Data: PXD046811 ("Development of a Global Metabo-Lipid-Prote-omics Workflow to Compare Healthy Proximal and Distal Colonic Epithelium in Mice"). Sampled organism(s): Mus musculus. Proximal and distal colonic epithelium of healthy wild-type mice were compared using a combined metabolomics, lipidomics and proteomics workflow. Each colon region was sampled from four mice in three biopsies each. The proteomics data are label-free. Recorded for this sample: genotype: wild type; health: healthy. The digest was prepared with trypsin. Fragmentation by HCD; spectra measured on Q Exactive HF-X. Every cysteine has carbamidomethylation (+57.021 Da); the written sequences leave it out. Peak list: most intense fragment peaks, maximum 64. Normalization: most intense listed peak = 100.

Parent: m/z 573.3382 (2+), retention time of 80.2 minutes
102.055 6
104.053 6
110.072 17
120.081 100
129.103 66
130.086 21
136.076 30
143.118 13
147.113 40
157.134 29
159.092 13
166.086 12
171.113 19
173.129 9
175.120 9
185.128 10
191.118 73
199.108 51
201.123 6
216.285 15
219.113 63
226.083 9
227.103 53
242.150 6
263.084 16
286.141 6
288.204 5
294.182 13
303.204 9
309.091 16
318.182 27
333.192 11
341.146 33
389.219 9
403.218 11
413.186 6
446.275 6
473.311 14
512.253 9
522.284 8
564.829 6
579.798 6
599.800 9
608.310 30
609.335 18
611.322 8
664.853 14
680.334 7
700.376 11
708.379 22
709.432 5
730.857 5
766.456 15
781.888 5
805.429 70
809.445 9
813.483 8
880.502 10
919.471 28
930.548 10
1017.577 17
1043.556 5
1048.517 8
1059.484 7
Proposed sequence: KSSGGLLGLWK
Posterior probability: 0.99
Modified residues: none | Formula: C53H88N14O14 | Calculated monoisotopic mass: 1144.6604 Da | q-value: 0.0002 | Source protein: Pleckstrin homology domain-containing family O member 2 (Plekho2, Q8K124)
Peak assignments: 129.103 -> y1-H2O; 199.108 -> b2-NH3; 147.113 -> y1; 130.086 -> y1-NH3; 1017.577 -> y10; 159.092 -> immonium W; 333.192 -> y2; 930.548 -> y9; 813.483 -> b9; 286.141 -> b3-NH3; 446.275 -> y3; 564.829 -> prec-NH3^2